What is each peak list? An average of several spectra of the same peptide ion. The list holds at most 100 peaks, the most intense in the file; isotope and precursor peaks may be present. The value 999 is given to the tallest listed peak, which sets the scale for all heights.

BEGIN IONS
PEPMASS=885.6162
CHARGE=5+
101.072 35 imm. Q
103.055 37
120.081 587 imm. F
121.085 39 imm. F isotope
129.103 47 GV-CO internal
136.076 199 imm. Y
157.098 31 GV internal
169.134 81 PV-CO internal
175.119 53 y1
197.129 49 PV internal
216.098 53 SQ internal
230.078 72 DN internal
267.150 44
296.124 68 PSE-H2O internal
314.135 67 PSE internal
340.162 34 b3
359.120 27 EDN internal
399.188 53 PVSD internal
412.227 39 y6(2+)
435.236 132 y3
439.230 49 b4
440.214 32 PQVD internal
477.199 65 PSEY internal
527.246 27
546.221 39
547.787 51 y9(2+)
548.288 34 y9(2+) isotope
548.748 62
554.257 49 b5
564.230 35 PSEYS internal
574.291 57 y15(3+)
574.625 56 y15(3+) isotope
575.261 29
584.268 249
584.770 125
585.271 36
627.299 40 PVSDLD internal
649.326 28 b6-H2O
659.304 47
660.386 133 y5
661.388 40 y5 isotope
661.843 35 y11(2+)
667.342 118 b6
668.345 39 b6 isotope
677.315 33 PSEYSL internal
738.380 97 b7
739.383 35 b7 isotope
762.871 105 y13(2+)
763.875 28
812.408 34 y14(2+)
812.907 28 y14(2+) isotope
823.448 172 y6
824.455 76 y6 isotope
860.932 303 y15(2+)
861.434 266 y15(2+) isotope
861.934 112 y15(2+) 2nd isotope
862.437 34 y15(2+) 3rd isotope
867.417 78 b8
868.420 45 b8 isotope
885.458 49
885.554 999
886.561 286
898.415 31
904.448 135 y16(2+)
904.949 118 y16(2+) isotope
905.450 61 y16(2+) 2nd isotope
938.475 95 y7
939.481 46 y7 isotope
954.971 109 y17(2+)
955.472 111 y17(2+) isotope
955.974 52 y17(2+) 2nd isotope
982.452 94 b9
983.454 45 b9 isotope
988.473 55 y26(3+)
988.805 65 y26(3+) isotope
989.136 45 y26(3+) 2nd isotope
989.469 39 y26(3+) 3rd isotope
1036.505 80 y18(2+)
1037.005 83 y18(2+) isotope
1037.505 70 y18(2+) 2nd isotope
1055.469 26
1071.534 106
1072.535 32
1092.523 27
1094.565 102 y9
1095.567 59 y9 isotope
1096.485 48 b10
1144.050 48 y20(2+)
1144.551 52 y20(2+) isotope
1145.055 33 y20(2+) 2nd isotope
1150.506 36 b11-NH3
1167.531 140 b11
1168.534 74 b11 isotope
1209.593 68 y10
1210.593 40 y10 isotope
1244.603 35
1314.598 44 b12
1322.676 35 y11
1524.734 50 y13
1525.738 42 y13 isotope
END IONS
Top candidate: NPQVDIAEDNAFFPSEYSLSQYTSPVSDLDGVDYPKPYR
ID confidence: 95%
Mods: none; Formula: C199H287N47O68; Calculated monoisotopic mass: 4423.0445 Da; Intensity explained: 73%; Bonds covered: 26 of 38; Taxon: Escherichia coli; Order not fixed by the main ion series: N1-Q3, P14-L19, S20-Q21, S27-D28, G31-V32, P35-K36, P37-Y38

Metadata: Organism: Escherichia coli. The experiment used HCD for fragmentation.